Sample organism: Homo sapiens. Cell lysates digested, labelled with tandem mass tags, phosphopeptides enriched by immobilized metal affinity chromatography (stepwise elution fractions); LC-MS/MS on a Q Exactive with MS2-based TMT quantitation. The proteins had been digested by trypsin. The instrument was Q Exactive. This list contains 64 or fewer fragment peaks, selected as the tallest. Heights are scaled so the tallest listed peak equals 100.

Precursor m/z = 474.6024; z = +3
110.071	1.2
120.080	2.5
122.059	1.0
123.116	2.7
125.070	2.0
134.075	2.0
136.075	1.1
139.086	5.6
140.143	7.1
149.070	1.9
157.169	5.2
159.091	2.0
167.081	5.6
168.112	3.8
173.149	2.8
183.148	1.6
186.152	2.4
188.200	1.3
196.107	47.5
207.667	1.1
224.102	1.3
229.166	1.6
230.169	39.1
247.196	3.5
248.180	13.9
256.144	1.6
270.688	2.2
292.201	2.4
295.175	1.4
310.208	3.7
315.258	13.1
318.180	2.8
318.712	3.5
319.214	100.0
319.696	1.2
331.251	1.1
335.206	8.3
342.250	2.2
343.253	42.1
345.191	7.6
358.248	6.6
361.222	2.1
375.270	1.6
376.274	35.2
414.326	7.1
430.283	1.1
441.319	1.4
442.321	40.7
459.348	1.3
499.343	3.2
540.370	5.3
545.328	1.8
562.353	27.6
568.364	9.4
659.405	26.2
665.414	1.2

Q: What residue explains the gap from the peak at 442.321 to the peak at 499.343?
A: The distance between the peaks is 57.022, which fits the residue mass of glycine (G), 57.021.

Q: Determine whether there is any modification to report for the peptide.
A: Yes. Modification list: a TMT 6/10/11-plex tag on the N-terminus, phosphorylation on S4 and a TMT 6/10/11-plex tag on K8.

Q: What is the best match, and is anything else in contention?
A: (tmt)-LVGS(ph)PPWK(tmt)
Confidence in the match: 0.99

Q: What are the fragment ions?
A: [(343.253, "b1"), (442.321, "b2"), (230.169, "intact tag"), (376.274, "y1"), (562.353, "y2"), (659.405, "y3"), (315.258, "a1"), (568.364, "b4-H3PO4"), (414.326, "a2"), (499.343, "b3"), (159.091, "imm W"), (545.328, "y2-NH3"), (665.414, "b5-H3PO4")]

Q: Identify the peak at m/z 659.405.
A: The signal at m/z 659.405 corresponds to y3, namely the last 3 residues (PWK), charge 1+.

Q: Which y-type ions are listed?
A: y1, y2 and y3.